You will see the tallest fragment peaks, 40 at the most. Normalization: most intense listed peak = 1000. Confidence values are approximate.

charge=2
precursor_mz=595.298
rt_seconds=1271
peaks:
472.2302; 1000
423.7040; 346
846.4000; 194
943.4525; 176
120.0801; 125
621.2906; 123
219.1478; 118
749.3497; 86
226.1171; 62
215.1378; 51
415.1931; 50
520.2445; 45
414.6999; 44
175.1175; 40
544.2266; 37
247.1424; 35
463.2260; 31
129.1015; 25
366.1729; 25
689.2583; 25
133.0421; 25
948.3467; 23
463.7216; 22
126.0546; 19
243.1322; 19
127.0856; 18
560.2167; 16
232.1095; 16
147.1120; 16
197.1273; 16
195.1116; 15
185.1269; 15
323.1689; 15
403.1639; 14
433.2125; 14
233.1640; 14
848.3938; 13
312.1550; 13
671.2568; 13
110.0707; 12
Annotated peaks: 175.1175 = y1+, 433.2125 = y4+, 520.2445 = y5+, 621.2906 = y6+, 749.3497 = y7+, 846.4000 = y8+, 423.7040 = y8++, 943.4525 = y9+, 472.2302 = y9++, 247.1424 = b2+, 366.1729 = y7-H2O++, 414.6999 = y8-H2O++, 415.1931 = y8-NH3++, 463.2260 = y9-H2O++, 463.7216 = y9-NH3++, 219.1478 = a2+, 195.1116 = int(PP), 197.1273 = int(VP), 226.1171 = int(PQ), 323.1689 = int(PPQ), 120.0801 = Imm-F
Peptide matches:
1. FVPPQTSSGNR	secure
Mods: none
Molecular formula: C51H80N16O17
Monoisotopic mass: 1188.5887 Da
Matched intensity: 87%
Species: Homo sapiens
Neutral mass: 1188.581 Da
Residues the ladder does not order: F1-V2, S8-N10

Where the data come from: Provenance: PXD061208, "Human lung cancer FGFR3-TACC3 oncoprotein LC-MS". Sampled organism(s): Homo sapiens. Conditions of this sample: strain: A549; material: cell lysate immunoprecipitate; extract: anti-FLAG immunoprecipitation. Cleaved with trypsin. Spectra were acquired by HCD fragmentation; the instrument was Orbitrap Exploris 480.